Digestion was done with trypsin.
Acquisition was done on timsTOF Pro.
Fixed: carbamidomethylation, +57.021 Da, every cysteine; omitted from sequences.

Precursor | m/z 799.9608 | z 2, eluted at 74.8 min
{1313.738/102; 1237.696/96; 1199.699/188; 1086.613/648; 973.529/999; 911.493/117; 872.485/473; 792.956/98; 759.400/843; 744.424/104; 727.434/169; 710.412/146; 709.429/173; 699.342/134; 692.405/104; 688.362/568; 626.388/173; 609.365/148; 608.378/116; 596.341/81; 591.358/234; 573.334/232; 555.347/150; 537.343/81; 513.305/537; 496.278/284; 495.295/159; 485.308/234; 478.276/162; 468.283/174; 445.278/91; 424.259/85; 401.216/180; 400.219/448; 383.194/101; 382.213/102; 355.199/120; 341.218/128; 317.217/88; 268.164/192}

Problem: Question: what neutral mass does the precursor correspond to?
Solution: Computed: 1597.907 Da. Method: (m/z − 1.00728) × 2.

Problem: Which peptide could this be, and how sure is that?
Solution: ATLNILTLADQQGLK, almost certain

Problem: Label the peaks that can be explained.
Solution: 268.164 b3-H2O | 317.217 y3 | 341.218 internal-LNI | 382.213 b4-H2O | 383.194 b4-NH3 | 400.219 b4 | 445.278 y4 | 485.308 a5 | 495.295 b5-H2O | 496.278 b5-NH3 | 513.305 b5 | 573.334 y5 | 608.378 b6-H2O | 609.365 b6-NH3 | 626.388 b6 | 688.362 y6 | 709.429 b7-H2O | 710.412 b7-NH3 | 727.434 b7 | 759.400 y7 | 872.485 y8 | 973.529 y9 | 1086.613 y10 | 1199.699 y11 | 1313.738 y12

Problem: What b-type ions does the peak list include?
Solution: b4, b5, b6 and b7.

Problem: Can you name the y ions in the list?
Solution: y3, y4, y5, y6, y7, y8, y9, y10, y11 and y12.

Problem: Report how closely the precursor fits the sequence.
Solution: Taking 799.9592 as the calculated m/z, the error equals +2.0 ppm.